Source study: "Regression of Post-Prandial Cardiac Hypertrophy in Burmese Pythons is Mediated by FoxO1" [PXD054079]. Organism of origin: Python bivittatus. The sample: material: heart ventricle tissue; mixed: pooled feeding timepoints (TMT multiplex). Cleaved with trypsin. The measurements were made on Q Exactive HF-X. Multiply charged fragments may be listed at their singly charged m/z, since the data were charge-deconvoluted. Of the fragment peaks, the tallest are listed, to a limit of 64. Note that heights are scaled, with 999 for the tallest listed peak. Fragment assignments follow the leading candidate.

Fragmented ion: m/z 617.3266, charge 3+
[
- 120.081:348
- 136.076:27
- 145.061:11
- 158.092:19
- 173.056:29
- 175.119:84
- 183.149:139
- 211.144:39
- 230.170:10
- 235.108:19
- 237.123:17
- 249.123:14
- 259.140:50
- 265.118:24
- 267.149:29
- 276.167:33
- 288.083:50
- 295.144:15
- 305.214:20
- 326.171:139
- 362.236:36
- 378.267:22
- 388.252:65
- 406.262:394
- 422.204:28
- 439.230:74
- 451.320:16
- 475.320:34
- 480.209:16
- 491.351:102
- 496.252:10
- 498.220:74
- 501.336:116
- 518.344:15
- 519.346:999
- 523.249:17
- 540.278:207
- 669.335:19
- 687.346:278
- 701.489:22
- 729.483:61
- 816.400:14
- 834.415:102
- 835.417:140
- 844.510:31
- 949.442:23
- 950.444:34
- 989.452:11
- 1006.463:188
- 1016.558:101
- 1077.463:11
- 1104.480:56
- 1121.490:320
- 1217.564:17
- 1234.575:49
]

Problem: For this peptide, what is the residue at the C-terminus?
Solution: Arginine, symbol R.

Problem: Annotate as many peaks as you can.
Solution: y1 (175.12) | y2 (276.17) | y3 (439.23) | y4 (540.28) | y5 (687.35) | y6 (834.42) | y7 (949.44) | y8 (1006.46) | y9 (1121.49) | y10 (1234.58) | b1 (406.26) | b2 (519.35) | b4 (729.48) | b5 (844.51) | b7 (1016.56) | y1-NH3 (158.09) | y2-NH3 (259.14) | y3-NH3 (422.20) | y4-NH3 (523.25) | y5-H2O (669.34) | y6-H2O (816.40) | b2-H2O (501.34) | a1 (378.27) | a2 (491.35) | a4 (701.49) | internal DG-CO (145.06) | internal DG (173.06) | internal IP-CO (183.15) | internal IP (211.14) | internal TY-CO (237.12) | internal FT (249.12) | internal TY (265.12) | internal FF-CO (267.15) | internal DGD (288.08) | internal FF (295.14) | internal PID (326.17) | internal PIDGD (498.22) | imm F (120.08) | imm Y (136.08) | tag ion (305.21)

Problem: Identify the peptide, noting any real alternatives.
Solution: {"(tmtpro)-TIPIDGDFFTYTR": "confident"}

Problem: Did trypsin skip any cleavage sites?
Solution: Zero missed sites.